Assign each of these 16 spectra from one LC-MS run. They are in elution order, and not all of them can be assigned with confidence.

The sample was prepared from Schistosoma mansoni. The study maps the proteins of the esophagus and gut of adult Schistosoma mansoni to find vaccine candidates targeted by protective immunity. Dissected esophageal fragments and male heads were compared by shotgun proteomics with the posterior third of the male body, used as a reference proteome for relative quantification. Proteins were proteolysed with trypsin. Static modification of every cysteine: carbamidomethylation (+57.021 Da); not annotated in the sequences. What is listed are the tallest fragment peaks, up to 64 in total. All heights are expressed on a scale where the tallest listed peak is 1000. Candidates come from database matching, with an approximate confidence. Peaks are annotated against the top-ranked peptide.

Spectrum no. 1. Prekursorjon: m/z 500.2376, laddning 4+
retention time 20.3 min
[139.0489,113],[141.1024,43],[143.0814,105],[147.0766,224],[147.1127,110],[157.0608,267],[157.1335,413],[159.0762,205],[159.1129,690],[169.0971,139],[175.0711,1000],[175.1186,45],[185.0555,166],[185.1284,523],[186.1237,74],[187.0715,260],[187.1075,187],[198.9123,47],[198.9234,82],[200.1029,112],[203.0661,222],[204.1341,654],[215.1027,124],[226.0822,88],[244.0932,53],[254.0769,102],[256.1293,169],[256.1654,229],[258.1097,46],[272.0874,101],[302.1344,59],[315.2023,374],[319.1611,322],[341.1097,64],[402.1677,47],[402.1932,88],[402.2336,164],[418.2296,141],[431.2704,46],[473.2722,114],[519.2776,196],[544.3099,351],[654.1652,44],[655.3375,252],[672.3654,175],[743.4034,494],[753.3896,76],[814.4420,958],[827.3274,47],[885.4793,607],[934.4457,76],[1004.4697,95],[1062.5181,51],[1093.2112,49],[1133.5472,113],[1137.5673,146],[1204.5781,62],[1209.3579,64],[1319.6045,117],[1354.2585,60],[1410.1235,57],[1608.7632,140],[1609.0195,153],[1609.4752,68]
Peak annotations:
147.11 y1
175.07 a2
185.06 b2-H2O
186.12 y2-H2O
187.11 y2-NH3
203.07 b2
204.13 y2
258.11 internal-DAA
272.09 b3-H2O
302.13 y3-NH3
319.16 y3
418.23 y4
519.28 y5
753.39 y7
1137.57 y10
Call: DSSSVDAAQNNRPHTVDGK (confidence 0.90)
Explained intensity: 28%
Neutral mass: 1996.921 Da
Probable co-eluting peptide: IAAAQAASPAK/2 at m/z 499.78, with b2 185.13, b3 256.17, y3 315.20, y4 402.23, y5 473.27, y6 544.31, y7 672.37, y8 743.40, y9 814.44, y10 885.48

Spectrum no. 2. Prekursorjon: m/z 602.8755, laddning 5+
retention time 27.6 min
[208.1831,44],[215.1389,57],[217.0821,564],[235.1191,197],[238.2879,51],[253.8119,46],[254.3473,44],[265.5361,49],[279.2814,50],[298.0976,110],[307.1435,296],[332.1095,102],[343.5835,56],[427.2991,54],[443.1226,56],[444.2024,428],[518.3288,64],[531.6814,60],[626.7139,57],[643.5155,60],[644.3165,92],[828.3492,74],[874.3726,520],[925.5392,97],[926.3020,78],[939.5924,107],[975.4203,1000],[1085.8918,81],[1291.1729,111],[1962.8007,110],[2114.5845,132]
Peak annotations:
215.14 internal-TI
217.08 b2
235.12 internal-PH
298.10 internal-HC
307.14 y2
332.11 b3
444.20 y3
644.32 y5
828.35 b7
874.37 y7
975.42 y8
Call: TDDPENRDSEKVPHSNTITDDSIHCK (confidence 0.90)
Explained intensity: 71%
Neutral mass: 3009.341 Da

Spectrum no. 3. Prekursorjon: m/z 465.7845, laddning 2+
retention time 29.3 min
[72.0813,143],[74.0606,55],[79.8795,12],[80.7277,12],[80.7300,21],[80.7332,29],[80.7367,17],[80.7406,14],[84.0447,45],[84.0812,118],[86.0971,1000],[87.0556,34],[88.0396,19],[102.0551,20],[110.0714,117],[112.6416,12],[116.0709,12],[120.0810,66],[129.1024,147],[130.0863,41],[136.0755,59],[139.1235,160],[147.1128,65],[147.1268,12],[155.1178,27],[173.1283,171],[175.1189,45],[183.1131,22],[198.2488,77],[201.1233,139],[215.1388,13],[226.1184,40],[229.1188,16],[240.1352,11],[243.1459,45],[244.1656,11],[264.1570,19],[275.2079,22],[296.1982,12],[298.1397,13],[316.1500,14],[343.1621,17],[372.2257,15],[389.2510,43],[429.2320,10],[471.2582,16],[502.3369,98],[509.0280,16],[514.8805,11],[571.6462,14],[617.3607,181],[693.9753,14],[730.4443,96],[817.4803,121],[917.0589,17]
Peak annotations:
84.08 Imm-K-NH3
86.10 Imm-L/I
87.06 Imm-N
88.04 Imm-D
129.10 y1-H2O
130.09 y1-NH3
147.11 y1
173.13 a2
183.11 b2-H2O
201.12 b2
229.12 internal-ID
243.15 internal-NK
275.21 y2
296.20 b3-H2O
298.14 internal-SID-H2O
316.15 internal-SID
343.16 internal-DIN
372.23 y3-NH3
389.25 y3
429.23 b4
471.26 internal-DINK
502.34 y4
617.36 y5
730.44 y6
817.48 y7
Call: LSIDINKK (confidence 0.99)
Explained intensity: 69%
Neutral mass: 929.554 Da

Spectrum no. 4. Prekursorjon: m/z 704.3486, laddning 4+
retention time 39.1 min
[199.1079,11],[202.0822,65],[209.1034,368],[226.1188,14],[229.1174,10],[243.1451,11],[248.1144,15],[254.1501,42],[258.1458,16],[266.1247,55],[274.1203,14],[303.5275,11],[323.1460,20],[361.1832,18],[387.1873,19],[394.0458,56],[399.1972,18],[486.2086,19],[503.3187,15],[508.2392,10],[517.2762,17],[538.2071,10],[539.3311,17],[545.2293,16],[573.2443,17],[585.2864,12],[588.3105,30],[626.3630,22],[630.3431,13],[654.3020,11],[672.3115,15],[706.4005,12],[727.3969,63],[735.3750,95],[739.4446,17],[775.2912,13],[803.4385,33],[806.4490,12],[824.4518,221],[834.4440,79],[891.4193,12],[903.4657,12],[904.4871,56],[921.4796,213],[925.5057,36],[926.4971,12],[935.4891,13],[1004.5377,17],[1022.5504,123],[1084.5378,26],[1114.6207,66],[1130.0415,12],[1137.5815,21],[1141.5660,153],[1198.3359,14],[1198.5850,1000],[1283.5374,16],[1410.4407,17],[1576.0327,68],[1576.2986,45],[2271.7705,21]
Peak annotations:
202.08 b2
258.15 y2-H2O
503.32 y4
803.44 y6
904.49 y7
1114.62 y9
1198.59 y21-H2O(2+)
Call: NSAQLSWNKPEDDGGTPITHYKVEK (confidence 0.60)
Neutral mass: 2813.365 Da
Probable co-eluting peptide: GTLDPTPPPTDGIK/2 at m/z 704.87, with b4 387.19, b6 585.29, y6 630.34, y7 727.40, y8 824.45, y10 1022.55, y11 1137.58

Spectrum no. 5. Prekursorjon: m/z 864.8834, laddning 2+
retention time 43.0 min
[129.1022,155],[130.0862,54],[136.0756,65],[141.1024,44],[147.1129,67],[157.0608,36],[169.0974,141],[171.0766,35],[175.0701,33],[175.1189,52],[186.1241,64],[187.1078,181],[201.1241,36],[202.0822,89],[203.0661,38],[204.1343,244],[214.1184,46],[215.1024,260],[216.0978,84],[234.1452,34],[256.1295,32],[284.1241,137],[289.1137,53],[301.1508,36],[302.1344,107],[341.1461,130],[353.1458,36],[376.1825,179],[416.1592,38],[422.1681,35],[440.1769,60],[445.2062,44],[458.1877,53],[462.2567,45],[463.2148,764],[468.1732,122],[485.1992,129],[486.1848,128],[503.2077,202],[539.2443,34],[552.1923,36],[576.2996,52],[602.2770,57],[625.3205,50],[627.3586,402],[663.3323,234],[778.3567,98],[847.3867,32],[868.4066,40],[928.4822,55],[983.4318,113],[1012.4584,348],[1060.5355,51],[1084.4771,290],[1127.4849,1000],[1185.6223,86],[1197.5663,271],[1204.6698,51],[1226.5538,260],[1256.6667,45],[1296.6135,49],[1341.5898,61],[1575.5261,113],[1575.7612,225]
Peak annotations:
129.10 y1-H2O
130.09 y1-NH3
136.08 Imm-Y
147.11 y1
171.08 a2
462.26 y4
625.32 y5
868.41 y7
983.43 y8
1084.48 y9
1197.57 y10
Call: (pyro)-QSSM(ox)VLTDNEYSEVK (confidence 0.90)
Explained intensity: 15%
Neutral mass: 1727.752 Da
Probable co-eluting peptide: SGQSNASGLSVDPLQNR/2 at m/z 865.43, with y1 175.12, y5 627.36, y8 928.48, y11 1185.62, y12 1256.67

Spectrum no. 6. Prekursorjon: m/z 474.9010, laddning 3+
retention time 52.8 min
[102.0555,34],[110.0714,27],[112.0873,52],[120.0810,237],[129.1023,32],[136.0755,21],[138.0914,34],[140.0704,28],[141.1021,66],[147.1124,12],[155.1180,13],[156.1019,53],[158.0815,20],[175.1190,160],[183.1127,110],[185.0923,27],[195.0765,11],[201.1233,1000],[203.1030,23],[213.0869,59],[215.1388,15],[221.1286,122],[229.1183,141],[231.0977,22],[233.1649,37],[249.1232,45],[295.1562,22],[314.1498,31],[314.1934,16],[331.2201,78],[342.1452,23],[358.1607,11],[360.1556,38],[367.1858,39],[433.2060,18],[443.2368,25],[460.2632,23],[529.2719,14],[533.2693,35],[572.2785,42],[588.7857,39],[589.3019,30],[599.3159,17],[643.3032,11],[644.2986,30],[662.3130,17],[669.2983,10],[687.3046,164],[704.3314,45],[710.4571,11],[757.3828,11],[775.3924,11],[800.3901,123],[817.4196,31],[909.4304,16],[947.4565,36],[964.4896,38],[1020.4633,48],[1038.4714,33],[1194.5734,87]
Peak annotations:
102.06 Imm-E
112.09 Imm-R-NH3
120.08 Imm-F
175.12 y1
201.12 a2
203.10 internal-ET-CO
213.09 internal-ET-H2O
221.13 internal-TF-CO
229.12 b2
231.10 internal-ET
249.12 internal-TF
295.16 y4(2+)
314.19 y2-NH3
331.22 y2
358.16 b3
443.24 y3-NH3
460.26 y3
533.27 y8(2+)
572.28 y4-NH3
588.79 y9-H2O(2+)
589.30 y4
687.30 y5-NH3
704.33 y5
800.39 y6-NH3
817.42 y6
947.46 y7-NH3
964.49 y7
1194.57 y9
Call: DLETFLDEERR (confidence 0.99)
Explained intensity: 76%
Neutral mass: 1421.681 Da

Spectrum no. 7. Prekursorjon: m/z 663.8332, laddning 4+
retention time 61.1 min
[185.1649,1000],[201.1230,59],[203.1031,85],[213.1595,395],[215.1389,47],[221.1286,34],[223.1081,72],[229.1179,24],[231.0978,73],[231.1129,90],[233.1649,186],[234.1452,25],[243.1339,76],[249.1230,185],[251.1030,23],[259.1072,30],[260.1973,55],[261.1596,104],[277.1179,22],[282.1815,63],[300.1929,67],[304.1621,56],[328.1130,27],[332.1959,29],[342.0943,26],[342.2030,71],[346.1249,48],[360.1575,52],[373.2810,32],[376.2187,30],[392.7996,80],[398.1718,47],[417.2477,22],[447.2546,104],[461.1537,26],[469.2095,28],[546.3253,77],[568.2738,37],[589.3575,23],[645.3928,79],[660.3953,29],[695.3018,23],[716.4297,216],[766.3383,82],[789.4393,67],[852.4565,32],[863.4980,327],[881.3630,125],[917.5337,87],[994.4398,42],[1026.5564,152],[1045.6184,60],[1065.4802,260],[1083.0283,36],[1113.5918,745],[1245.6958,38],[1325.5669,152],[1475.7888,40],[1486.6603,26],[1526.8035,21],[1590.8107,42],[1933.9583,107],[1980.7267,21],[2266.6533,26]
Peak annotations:
185.16 a2
213.16 b2
260.20 y2
328.11 internal-TED-H2O
342.20 b3
346.12 internal-TED
373.28 y3
461.15 internal-TEDD
589.36 y5
660.40 y6
789.44 y7
852.46 y15(2+)
917.53 y8
1045.62 y9
1245.70 y11
1475.79 y13
1590.81 y14
1933.96 y17
Call: VLEFTEDDLDTEEAKKEASELLK (confidence 0.99)
Explained intensity: 34%
Neutral mass: 2651.304 Da
Probable co-eluting peptide: VISYFAVVAAASK/2 at m/z 663.38, with y2 234.15, b3 300.19, y4 376.22, y5 447.25, y6 546.33, y7 645.39, y8 716.43, y9 863.50, y10 1026.56, y11 1113.59

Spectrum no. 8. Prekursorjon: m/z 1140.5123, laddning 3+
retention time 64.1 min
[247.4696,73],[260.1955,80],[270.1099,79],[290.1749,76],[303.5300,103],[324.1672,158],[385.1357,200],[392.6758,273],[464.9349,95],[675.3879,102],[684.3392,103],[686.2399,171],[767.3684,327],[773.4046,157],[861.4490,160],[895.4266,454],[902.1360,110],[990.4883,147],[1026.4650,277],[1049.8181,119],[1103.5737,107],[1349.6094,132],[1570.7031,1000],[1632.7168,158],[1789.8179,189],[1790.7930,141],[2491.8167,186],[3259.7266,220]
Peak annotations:
260.20 y2
270.11 internal-PDG
324.17 b3
385.14 internal-PDGD
675.39 y6
686.24 internal-PDGDWD
767.37 b7
861.45 y8
895.43 b8
990.49 y9
1026.47 b9
1103.57 y10
Call: SVHNTEVQMFGESGQPDGDWDLEADNMAVIK (confidence 0.90)
Explained intensity: 42%
Neutral mass: 3418.515 Da

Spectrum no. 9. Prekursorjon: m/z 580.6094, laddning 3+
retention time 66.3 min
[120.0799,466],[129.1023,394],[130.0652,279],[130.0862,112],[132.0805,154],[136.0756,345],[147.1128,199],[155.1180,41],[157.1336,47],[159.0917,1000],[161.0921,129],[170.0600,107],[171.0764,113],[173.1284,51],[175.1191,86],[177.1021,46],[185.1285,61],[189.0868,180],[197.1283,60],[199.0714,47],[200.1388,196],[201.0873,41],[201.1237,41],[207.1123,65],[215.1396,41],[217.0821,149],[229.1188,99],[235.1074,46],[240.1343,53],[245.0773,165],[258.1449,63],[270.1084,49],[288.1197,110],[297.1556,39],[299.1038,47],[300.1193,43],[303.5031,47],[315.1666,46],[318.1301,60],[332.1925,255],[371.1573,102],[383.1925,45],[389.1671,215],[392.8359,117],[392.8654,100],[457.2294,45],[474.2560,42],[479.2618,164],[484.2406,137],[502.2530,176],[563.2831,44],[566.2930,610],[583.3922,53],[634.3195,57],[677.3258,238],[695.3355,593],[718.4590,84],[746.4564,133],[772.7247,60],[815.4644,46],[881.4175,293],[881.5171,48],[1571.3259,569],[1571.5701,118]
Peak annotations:
120.08 Imm-F
129.10 y1-H2O
130.09 y1-NH3
147.11 y1
157.13 internal-AL-CO
159.09 Imm-W
161.09 a2
171.08 b2-H2O
185.13 internal-AL
189.09 b2
199.07 internal-SE-H2O
201.09 internal-EA
201.12 internal-ID-CO
207.11 internal-SF-CO
217.08 internal-SE
229.12 internal-ID
235.11 internal-SF
240.13 y4(2+)
245.08 internal-DE
258.14 y2-NH3
270.11 internal-SEA-H2O
288.12 internal-SEA
300.12 b3-H2O
315.17 y3-NH3
318.13 b3
332.19 y3
371.16 b4-H2O
389.17 b4
474.26 a5
479.26 y4
484.24 b5-H2O
502.25 b5
566.29 y5
677.33 y6-H2O
695.34 y6
881.42 y7
Call: TSEALIDEWESFGQK (confidence 0.99)
Explained intensity: 68%
Neutral mass: 1738.806 Da

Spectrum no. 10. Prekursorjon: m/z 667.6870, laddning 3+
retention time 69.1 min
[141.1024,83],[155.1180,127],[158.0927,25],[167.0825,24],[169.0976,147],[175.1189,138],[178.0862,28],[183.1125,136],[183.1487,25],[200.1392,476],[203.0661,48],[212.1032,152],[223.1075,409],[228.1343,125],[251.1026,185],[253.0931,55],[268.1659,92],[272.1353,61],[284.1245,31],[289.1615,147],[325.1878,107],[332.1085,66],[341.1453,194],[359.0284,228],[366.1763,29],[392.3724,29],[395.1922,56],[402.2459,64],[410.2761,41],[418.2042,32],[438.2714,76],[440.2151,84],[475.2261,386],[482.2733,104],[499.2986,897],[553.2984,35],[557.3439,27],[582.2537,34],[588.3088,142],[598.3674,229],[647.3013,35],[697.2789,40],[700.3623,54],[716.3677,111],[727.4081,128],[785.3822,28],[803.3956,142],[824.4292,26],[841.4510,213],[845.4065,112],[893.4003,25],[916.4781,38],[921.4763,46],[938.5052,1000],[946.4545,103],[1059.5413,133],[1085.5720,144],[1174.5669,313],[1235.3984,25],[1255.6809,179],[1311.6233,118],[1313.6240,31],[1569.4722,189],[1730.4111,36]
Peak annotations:
141.10 internal-PA-CO
158.09 y1-NH3
169.10 internal-PA
175.12 y1
200.14 internal-LN-CO
212.10 internal-PN
223.11 a2
228.13 internal-LN
251.10 b2
268.17 internal-PAV
272.14 y2-NH3
284.12 internal-DPA
289.16 y2
325.19 internal-PLN
341.15 internal-PNE
402.25 y3
438.27 internal-PAVGL
440.22 internal-PNEV
482.27 y4-NH3
499.30 y4
598.37 y5
647.30 b6
727.41 y6
785.38 b8-H2O
803.40 b8
824.43 y7-NH3
841.45 y7
916.48 b9
921.48 y8-NH3
938.51 y8
1085.57 y9
1255.68 y11
Call: SYIDPAVGLFPNEVPLNR (confidence 0.99)
Explained intensity: 67%
Neutral mass: 2000.039 Da

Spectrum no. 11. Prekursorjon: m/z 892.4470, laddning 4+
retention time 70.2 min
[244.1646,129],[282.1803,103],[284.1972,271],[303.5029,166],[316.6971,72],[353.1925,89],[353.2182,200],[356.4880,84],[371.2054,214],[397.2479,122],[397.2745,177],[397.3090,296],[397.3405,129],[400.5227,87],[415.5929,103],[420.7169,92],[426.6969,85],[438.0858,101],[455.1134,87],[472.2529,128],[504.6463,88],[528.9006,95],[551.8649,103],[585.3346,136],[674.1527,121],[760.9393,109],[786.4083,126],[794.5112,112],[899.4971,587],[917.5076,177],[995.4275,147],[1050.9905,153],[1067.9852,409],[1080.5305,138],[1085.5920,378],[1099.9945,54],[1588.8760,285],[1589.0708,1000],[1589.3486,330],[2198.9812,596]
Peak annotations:
282.18 internal-IPA
284.20 b3
353.19 y3-H2O
353.22 internal-PAIA
371.21 y3
397.25 internal-VPLS
472.25 y4
585.33 y5
786.41 b8-H2O
899.50 b9-H2O
917.51 b9
1085.59 b11
1099.99 y19(2+)
2198.98 y19
Call: GILFGQTSIPAIAVPLSLM(ox)NCDDHSNDVLTHSK (confidence 0.60)
Neutral mass: 3565.759 Da

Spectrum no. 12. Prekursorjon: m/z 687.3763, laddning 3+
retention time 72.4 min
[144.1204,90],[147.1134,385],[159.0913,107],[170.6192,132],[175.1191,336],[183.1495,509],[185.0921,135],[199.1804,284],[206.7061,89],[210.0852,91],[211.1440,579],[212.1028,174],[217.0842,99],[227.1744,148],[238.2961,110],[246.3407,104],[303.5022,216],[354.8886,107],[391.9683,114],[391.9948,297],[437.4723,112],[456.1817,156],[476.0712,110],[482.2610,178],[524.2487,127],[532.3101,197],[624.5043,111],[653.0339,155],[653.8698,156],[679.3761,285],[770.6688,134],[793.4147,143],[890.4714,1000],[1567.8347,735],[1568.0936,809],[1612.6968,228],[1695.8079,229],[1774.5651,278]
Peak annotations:
147.11 y1
199.18 a2
227.17 b2
482.26 internal-PIVGD
532.31 y6
679.38 y7
793.41 y8
890.47 y9
1567.83 b15-H2O
Call: LIPIVGDTFVDPNFGTGAVK (confidence 0.90)
Explained intensity: 36%
Neutral mass: 2059.107 Da

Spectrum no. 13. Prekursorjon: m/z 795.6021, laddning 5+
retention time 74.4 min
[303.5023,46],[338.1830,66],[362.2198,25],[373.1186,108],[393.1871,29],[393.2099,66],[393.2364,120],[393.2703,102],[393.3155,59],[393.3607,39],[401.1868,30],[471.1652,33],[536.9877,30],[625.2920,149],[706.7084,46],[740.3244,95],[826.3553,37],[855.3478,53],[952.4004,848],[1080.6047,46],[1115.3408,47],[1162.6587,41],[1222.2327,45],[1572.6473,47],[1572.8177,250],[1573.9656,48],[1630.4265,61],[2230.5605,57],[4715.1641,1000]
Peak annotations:
338.18 y2
625.29 y5
740.32 y6
855.35 y7
952.40 y8
Call: LPLKDLEHIHVFDAPPFHTLVLCETVPDDSAEYR (confidence 0.60)
Neutral mass: 3972.974 Da

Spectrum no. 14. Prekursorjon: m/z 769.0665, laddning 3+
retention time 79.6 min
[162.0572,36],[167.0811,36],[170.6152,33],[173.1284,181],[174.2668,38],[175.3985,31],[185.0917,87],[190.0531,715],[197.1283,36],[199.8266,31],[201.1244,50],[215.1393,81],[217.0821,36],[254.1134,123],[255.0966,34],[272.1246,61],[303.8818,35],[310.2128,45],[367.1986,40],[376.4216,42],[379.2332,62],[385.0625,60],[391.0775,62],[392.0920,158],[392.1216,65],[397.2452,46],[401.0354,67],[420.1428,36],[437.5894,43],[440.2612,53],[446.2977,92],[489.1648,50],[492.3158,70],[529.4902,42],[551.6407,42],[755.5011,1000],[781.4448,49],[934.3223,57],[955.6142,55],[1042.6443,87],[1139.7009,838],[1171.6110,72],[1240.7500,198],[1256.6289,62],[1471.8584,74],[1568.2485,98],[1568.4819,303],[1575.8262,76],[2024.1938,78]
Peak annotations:
162.06 a1
167.08 internal-PS-H2O
173.13 internal-SI-CO
185.09 internal-PS
190.05 b1
197.13 internal-PV
201.12 internal-SI
215.14 y4-NH3(2+)
217.08 internal-SE
254.11 internal-PSS-H2O
255.10 b2-CH4SO
272.12 internal-PSS
310.21 internal-IPV
397.25 internal-SIPV
420.14 b3
446.30 y4
489.16 b4-H2O
755.50 y7
955.61 y9
1042.64 y10
1139.70 y11
1240.75 y12
Call: (ac)-M(ox)ETSENTTITPSSIPVLSLVK (confidence 0.90)
Explained intensity: 68%
Neutral mass: 2304.178 Da

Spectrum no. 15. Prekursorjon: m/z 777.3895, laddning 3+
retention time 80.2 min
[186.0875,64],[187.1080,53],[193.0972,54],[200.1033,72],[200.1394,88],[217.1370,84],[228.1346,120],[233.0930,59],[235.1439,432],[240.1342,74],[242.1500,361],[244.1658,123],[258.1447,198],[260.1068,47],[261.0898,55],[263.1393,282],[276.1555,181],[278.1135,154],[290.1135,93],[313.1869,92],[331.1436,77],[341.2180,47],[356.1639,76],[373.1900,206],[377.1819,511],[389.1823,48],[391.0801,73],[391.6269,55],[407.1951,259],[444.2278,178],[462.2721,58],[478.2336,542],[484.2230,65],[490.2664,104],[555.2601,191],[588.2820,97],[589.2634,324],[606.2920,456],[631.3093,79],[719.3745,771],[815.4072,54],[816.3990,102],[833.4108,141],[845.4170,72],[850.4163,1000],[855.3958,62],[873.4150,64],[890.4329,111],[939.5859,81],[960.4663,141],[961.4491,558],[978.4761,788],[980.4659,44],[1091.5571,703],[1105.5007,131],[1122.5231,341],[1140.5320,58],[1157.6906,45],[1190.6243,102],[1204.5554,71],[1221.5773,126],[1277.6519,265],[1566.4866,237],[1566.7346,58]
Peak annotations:
186.09 internal-GQ
187.11 internal-SV
200.10 internal-QA
200.14 internal-NL-CO
228.13 internal-NL
235.14 a2
242.15 internal-LQ
258.14 y2-H2O
260.11 internal-QM
261.09 internal-ME
263.14 b2
276.16 y2
278.11 internal-YN
313.19 internal-IQA
331.14 internal-QAM
341.22 internal-VLQ
373.19 internal-LQM
377.18 b3
389.18 y3-H2O
407.20 y3
444.23 internal-MIQA
462.27 a4
478.23 y4
490.27 b4
588.28 y5-H2O
589.26 y5-NH3
606.29 y5
631.31 b6-NH3
719.37 y6
815.41 b8-H2O
833.41 b8
850.42 y7
873.42 b9-NH3
890.43 b9
960.47 y8-H2O
961.45 y8-NH3
978.48 y8
1091.56 y9
1122.52 b11-H2O
1140.53 b11
1190.62 y10
1277.65 y11
Call: VYNLGTGQGYSVLQMIQAMEK (confidence 0.99)
Explained intensity: 84%
Neutral mass: 2329.147 Da

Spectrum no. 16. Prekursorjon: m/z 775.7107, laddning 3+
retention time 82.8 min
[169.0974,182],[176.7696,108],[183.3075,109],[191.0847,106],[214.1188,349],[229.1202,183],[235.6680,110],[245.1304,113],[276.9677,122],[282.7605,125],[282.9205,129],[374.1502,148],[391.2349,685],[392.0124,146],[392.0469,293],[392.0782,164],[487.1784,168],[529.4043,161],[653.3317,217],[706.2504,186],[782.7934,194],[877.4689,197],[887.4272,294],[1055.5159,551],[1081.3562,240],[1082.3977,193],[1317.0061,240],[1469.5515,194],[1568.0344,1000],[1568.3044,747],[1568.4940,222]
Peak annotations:
214.12 b2
374.15 internal-CNV
391.23 y3
653.33 y5
887.43 y7
1055.52 y9
Call: VNICNVEVLDNPASFFDPFK (confidence 0.90)
Explained intensity: 28%
Neutral mass: 2324.110 Da